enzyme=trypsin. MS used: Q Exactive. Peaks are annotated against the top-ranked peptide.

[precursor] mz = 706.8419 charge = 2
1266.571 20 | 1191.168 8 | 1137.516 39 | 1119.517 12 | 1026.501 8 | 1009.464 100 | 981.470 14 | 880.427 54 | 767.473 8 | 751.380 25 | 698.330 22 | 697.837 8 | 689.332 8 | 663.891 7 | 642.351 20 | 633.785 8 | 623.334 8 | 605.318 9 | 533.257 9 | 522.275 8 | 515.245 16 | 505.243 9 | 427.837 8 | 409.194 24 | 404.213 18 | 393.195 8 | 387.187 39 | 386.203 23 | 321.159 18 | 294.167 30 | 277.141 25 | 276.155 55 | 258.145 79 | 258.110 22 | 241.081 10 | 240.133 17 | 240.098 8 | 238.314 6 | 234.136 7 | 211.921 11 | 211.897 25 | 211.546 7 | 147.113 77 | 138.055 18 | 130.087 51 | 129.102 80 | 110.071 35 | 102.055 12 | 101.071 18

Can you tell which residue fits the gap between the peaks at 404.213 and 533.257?
For a gap of 129.044, the match is glutamate (E), with residue mass 129.043.

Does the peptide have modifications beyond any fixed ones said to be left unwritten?
None to report.

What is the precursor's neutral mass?
A neutral mass of 1411.669 Da follows from (m/z − 1.00728) × 2.

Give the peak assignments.
147.113,y1 +K
276.155,y2 +E
404.213,y3 +Q
533.257,y4 +E
1119.517,y9
294.167,b2 +HR
409.194,b3 +D
522.275,b4 +L
623.334,b5 +T
751.380,b6 +Q
880.427,b7 +E
1009.464,b8 +E
505.243,b8 2+
1137.516,b9 +Q
1266.571,b10 +E
633.785,b10 2+
129.102,y1-H2O
130.087,y1-NH3
258.145,y2-H2O
386.203,y3-H2O
387.187,y3-NH3
515.245,y4-H2O
277.141,b2-NH3
605.318,b5-H2O
981.470,a8
697.837,prec-H2O 2+
698.330,prec-NH3 2+
240.098,int(QE-H2O)
258.110,int(QE)
101.071,immonium Q
102.055,immonium E
110.071,immonium H

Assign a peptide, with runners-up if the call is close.
#1 HRDLTQEEQEK (prob. 99%)